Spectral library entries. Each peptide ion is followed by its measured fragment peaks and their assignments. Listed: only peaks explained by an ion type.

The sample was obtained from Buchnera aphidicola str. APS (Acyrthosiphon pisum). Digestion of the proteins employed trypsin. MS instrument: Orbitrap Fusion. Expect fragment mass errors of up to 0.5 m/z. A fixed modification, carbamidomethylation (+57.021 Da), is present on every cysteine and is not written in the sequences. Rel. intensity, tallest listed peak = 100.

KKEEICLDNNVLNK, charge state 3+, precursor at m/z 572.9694
<peaks>
[129.1,100] y1-H2O or b2^2
[147.1,43] y1
[243.2,23] y2-H2O
[244.2,28] y2-NH3
[261.2,58] y2
[374.3,54] y3
[394.9,29] b6^2
[515.4,27] b4
[536.5,24] y9-H2O^2
[628.5,24] b5
[701.5,45] y6
[702.4,23] y6 iso1
[788.4,31] b6
[816.5,74] y7
[817.5,25] y7 iso1
[929.6,28] y8
</peaks>
Certainty: 99%

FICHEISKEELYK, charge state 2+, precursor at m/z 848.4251
<peaks>
[129.1,100] y1-H2O
[136.2,53] imm. Y
[147.0,33] y1
[233.2,59] a2
[310.3,47] y2
[423.3,32] y3
[663.4,82] y5-H2O
[664.4,45] y5-H2O iso1
[681.1,40] y5
[687.5,99] b5
[718.6,68] y11^2
[800.4,47] b6
[896.5,35] y7
[1009.6,67] y8
[1126.6,37] b9-H2O
</peaks>
Certainty: 99%

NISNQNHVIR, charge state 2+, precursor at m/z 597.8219
<peaks>
[175.1,39] y1
[200.1,88] a2
[228.2,25] b2
[484.4,32] y8^2
[540.3,20] b5-NH3
[557.3,23] b5
[589.1,35] parent-H2O^2
[638.5,20] y5
[749.4,23] y6-NH3
[766.5,20] y6
[880.6,27] y7
[967.6,100] y8
[968.5,27] y8 iso1
</peaks>
Certainty: 99%